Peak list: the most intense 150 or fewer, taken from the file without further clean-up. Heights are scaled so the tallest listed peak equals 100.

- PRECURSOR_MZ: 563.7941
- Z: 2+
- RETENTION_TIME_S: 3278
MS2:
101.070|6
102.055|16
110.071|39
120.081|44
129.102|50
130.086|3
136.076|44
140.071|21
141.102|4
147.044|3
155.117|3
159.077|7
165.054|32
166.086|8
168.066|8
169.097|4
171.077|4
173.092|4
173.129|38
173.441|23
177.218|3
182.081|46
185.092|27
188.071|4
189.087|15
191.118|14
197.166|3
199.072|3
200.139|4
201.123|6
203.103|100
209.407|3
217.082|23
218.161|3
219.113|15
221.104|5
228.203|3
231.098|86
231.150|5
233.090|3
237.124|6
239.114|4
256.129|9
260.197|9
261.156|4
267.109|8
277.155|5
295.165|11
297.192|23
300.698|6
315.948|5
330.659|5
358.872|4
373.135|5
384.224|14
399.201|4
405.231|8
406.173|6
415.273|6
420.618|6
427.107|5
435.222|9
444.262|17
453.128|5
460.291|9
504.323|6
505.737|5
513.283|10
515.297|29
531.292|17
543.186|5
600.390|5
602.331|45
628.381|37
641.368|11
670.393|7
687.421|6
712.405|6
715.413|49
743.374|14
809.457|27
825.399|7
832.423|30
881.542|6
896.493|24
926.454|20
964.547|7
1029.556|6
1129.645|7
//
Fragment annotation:
  182.08 y1
  295.17 y2
  641.37 y5
  712.41 y6
  809.46 y7
  405.23 y7^2
  896.49 y8
  231.10 b2
  832.42 b8
  277.16 y2-H2O
  743.37 b7-H2O
  203.10 a2
  256.13 SPA internal
  297.19 PAK internal
  384.22 SPAK internal
  444.26 PAKF internal
  460.29 KFAL internal
  515.30 PAKFA internal
  628.38 PAKFAL internal
  102.06 imm. E
  120.08 imm. F
  136.08 imm. Y
Peptide call: TESPAKFALY (99%)
Mods: none | Share of listed intensity explained: 46% | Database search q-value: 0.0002 | Protein: Ras association domain-containing protein 3 (RASSF3, Q86WH2) | Protein positions: 135-144 | Species: Homo sapiens | Precursor neutral mass: 1125.574 Da | Order taken from the database: T1-E2, K6-A8

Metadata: Sample from Homo sapiens. HLA class I immunopeptidome of a patient-derived epithelioid mesothelioma cell line, explored to find candidate tumor antigens (cancer testis antigens, endogenous retrovirus-derived and modified peptides) for vaccines. HLA-I peptides were immunoprecipitated from one cell line and fractionated into 10 pooled RP-HPLC fractions, each analysed by LC-MS/MS. Digestion: none; peptides measured without protease treatment. The mass spectrometer was Orbitrap Fusion.